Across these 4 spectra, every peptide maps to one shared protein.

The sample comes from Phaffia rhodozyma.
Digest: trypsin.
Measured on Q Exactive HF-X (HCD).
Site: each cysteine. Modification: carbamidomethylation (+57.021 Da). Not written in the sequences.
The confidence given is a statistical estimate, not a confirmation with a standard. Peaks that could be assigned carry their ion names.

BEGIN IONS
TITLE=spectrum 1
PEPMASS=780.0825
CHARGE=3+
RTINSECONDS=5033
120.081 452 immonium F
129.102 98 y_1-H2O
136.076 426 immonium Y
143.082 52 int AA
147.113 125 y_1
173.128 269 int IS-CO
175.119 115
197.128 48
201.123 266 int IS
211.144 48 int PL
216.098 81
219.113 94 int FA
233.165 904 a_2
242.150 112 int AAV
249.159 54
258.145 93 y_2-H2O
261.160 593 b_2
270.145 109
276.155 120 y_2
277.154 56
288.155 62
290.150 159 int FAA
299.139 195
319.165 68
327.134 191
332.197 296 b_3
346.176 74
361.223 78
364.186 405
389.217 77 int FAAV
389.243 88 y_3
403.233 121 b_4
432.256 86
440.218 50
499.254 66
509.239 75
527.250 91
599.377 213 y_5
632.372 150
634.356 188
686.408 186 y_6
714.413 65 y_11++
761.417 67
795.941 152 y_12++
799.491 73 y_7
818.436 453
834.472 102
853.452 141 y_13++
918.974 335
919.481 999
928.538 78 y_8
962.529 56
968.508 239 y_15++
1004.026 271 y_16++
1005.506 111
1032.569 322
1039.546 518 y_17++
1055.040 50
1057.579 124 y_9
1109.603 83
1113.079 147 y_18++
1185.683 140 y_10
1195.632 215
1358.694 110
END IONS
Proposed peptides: {"IFAAVMDYK(gg)KEEISPLLEK": "very high, 99%"}

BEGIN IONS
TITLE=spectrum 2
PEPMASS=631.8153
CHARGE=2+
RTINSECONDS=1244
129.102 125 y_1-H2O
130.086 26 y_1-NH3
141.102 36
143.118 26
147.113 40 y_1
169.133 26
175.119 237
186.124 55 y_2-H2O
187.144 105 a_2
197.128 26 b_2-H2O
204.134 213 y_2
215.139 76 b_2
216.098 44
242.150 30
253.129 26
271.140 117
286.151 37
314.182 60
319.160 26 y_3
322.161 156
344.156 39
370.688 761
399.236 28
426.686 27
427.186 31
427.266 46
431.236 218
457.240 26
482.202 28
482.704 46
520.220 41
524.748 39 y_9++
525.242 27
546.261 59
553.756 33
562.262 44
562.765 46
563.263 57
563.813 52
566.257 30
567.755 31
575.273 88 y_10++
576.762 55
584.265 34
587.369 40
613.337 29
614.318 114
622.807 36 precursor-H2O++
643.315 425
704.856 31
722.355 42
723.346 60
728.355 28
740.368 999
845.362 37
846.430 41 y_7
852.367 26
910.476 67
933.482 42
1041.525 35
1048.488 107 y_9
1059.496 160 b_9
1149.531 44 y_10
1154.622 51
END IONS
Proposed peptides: {"LTSDERELDGK": "very high, 99%"}

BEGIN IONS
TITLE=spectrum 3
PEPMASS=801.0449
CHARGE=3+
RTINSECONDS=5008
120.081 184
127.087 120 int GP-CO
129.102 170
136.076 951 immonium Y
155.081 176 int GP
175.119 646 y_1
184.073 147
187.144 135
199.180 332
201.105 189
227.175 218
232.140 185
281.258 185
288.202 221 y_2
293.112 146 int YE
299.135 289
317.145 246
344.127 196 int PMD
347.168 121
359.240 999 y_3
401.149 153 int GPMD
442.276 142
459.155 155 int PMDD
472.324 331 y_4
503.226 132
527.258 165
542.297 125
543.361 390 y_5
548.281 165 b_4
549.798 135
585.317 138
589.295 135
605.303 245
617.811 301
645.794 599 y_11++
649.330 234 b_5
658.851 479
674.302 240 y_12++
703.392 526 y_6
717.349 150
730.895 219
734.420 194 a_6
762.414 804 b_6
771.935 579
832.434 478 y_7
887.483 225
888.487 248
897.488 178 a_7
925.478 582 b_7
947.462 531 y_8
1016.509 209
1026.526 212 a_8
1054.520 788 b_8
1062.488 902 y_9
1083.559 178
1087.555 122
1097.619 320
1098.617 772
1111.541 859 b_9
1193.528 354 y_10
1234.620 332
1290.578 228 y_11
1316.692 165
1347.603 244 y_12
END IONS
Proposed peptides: {"YRVETLYEGPMDDECAIAIR": "very high, 99%"}

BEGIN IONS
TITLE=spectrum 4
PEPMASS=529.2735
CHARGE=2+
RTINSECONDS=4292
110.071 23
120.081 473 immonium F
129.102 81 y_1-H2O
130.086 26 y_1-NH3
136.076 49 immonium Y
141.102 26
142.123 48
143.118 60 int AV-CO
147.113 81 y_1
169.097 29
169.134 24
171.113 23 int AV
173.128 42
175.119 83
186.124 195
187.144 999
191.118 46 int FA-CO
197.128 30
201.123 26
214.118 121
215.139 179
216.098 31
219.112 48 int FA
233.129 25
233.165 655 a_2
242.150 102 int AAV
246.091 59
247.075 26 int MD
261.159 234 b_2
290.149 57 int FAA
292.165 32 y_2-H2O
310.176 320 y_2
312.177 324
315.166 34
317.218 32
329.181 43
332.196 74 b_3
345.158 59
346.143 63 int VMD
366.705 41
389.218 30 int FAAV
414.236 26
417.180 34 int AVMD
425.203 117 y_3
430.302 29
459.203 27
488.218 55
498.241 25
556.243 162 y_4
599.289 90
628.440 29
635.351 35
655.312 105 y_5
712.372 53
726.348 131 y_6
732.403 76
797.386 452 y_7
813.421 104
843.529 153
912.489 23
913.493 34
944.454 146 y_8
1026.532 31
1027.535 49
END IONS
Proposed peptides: {"IFAAVMDYK": "very high, 99%"}
Probably co-isolated: TINVMNVTLTADHR (3+, m/z 528.94): 175.119 is y_1 | 215.139 is b_2 | 312.177 is y_2 | 329.181 is b_3 | 498.241 is y_4 | 599.289 is y_5 | 712.372 is y_6 | 813.421 is y_7 | 912.489 is y_8 | 1026.532 is y_9

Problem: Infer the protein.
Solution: Elongation factor 2 (A0A0F7SHF5).

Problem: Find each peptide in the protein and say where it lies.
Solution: IFAAVMDYK (276-284), IFAAVMDYKKEEISPLLEK (276-294), LTSDERELDGK (299-309), YRVETLYEGPMDDECAIAIR (343-362).

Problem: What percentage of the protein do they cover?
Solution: Of the 834 residues in the protein, the peptides cover 50, or 6%.